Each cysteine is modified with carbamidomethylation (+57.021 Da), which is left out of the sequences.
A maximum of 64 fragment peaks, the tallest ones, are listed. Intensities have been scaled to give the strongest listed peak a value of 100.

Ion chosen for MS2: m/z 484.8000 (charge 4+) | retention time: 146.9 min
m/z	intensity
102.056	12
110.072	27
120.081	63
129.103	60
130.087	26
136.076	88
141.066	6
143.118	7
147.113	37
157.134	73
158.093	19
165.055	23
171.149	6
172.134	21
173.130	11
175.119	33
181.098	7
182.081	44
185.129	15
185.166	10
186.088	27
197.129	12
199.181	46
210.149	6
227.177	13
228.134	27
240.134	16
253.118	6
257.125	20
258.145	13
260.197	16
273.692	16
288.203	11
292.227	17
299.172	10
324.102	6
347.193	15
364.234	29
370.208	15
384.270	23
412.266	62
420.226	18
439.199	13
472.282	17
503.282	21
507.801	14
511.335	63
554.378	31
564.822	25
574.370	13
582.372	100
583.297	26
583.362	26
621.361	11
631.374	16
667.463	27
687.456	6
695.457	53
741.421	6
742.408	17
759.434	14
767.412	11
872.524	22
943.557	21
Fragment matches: 147.113 (y1), 347.193 (y3), 503.282 (y5), 631.374 (y6), 759.434 (y7), 872.524 (y8), 943.557 (y9), 472.282 (y9^2), 507.801 (y10^2), 564.822 (y11^2), 621.361 (y12^2), 412.266 (b4), 511.335 (b5), 582.372 (b6), 695.457 (b7), 129.103 (y1-H2O), 130.087 (y1-NH3), 258.145 (y2-H2O), 741.421 (y7-H2O), 742.408 (y7-NH3), 384.270 (a4), 554.378 (a6), 667.463 (a7), 228.134 (internal-GVA), 257.125 (internal-NAA), 299.172 (internal-INA), 370.208 (internal-INAA), 102.056 (E immonium)
First choice: RLAAVALINAAIQKGVAEK [confident, 99%]
Bonds covered: 13 of 18
Protein: Ras GTPase-activating-like protein IQGAP1 (IQGAP1, P46940)
Residues: 388-406
Order not fixed by the main ion series: R1-A4, G15-V16, A17-E18

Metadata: Origin (species): Homo sapiens. Recorded for this sample: material: peripheral blood mononuclear cells; treatment: untreated control; extract: cytoplasmic proteins; method: LC-MS/MS, Q Exactive. Digestion protease: trypsin. Which fragmentation method? HCD.